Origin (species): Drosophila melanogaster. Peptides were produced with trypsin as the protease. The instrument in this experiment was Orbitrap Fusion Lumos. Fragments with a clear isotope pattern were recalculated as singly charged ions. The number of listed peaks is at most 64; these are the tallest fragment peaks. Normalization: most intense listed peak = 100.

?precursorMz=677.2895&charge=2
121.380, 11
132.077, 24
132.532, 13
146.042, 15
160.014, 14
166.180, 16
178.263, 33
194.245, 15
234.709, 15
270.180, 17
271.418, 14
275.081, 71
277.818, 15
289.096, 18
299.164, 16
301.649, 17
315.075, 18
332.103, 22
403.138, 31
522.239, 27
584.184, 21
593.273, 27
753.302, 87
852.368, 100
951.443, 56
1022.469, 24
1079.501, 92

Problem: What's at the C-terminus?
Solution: Lysine (K)

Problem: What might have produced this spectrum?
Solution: NC(cam)GAVVC(cam)AGC(cam)SAK (99%)

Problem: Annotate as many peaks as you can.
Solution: y8 = 852.368, y11 = 1079.501, y7 = 753.302, b2 = 275.081, y9 = 951.443, b4 = 403.138, y5 = 522.239, y6 = 593.273, y10 = 1022.469, b3 = 332.103, int(C(cam)GA) = 289.096, b3-NH3 = 315.075, int(AVV) = 270.180

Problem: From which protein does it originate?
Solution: Pleckstrin homology domain-containing family F member 1 homolog (rush, O76902), residues 177 to 189.